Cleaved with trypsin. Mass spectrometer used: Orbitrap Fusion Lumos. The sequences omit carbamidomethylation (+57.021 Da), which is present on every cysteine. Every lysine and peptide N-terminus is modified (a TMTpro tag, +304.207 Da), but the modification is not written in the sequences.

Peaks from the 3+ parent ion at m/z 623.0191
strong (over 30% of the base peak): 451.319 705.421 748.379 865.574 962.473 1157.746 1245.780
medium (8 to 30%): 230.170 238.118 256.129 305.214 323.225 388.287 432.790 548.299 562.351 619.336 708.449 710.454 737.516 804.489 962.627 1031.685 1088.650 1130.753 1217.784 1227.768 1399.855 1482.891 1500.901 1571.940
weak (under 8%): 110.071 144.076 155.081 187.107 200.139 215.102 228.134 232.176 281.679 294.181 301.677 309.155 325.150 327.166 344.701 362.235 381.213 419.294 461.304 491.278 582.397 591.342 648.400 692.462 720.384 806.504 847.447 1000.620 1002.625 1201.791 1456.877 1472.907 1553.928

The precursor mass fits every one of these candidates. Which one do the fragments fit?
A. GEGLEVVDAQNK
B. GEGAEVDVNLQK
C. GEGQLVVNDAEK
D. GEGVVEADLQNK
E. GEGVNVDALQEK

The peptide is GEGAEVDVNLQK (B). b and y ion matches: 4 for A, 10 for B, 4 for C, 5 for D and 4 for E.

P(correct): 0.99
Peak labels: {"451.319": "y1", "748.379": "b5", "962.473": "b7", "305.214": "whole tag", "619.336": "b4", "548.299": "b3", "562.351": "y2-NH3", "806.504": "y4", "491.278": "b2", "847.447": "b6", "591.342": "a4", "692.462": "y3", "720.384": "a5", "362.235": "b1", "281.679": "y2-NH3^2"}